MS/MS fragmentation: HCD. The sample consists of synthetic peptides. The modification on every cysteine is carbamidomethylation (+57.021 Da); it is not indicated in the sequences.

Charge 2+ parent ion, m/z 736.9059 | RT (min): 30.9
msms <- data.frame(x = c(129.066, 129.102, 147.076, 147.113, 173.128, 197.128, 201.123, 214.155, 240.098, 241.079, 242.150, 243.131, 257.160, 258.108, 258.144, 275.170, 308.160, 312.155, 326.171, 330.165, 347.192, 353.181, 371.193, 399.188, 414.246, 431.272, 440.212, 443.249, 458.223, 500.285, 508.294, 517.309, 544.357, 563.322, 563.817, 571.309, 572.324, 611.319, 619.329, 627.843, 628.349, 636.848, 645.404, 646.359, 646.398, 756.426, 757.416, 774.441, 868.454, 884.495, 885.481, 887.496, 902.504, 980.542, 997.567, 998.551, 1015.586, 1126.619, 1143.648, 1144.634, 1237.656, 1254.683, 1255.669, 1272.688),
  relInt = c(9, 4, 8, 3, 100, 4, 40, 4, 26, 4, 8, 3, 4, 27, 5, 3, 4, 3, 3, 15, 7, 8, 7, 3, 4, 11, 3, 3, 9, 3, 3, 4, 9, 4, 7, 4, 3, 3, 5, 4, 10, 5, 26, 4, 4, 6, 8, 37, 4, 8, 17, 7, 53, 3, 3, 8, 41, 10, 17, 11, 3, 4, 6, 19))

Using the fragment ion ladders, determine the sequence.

Precursor m/z 736.9059, charge 2+, neutral mass 1471.797 Da.

Series: y; read from: C-terminus; start: water plus a proton (19.018):
y1 147.113: +128.095 = K
y2 275.170: +128.057 = Q
y3 431.272: +156.102 = R
y4 544.357: +113.085 = L/I
y5 645.404: +101.047 = T
y6 774.441: +129.037 = E
y7 902.504: +128.063 = Q
y8 1015.586: +113.082 = L/I
y9 1143.648: +128.062 = Q
y10 1272.688: +129.040 = E
Taking the last y ion from MH+ leaves 200.12 = possibly L/I + S, or T + V

b ions, from the N-terminus, starting at a proton (1.007):
b2 201.123: +200.116 = possibly L/I + S, or T + V
b3 330.165: +129.042 = E
b4 458.223: +128.058 = Q
b5 571.309: +113.086 = L/I

Putting the steps together: <200.116>EQLQETLRQK. This is not a full sequence. L = Leu or Ile.

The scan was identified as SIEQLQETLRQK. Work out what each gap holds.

200.116 Da is SI, whose residues add up to 200.116.
Calculated mass 1471.799 Da; observed 1471.797 Da.

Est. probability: 0.99
Ion assignments:
- 147.113: y1
- 275.170: y2
- 431.272: y3
- 544.357: y4
- 645.404: y5
- 774.441: y6
- 902.504: y7
- 1015.586: y8
- 508.294: y8++
- 1143.648: y9
- 572.324: y9++
- 1272.688: y10
- 636.848: y10++
- 201.123: b2
- 330.165: b3
- 458.223: b4
- 571.309: b5
- 129.102: y1-H2O
- 257.160: y2-H2O
- 258.144: y2-NH3
- 414.246: y3-NH3
- 757.416: y6-NH3
- 884.495: y7-H2O
- 885.481: y7-NH3
- 1126.619: y9-NH3
- 563.322: y9-H2O++
- 563.817: y9-NH3++
- 1254.683: y10-H2O
- 1255.669: y10-NH3
- 627.843: y10-H2O++
- 312.155: b3-H2O
- 440.212: b4-H2O
- 173.128: a2
- 214.155: int. QL-CO
- 240.098: int. EQ-H2O
- 242.150: int. QL
- 243.131: int. IE
- 258.108: int. EQ
- 353.181: int. IEQ-H2O
- 371.193: int. IEQ
- 500.285: int. ETLR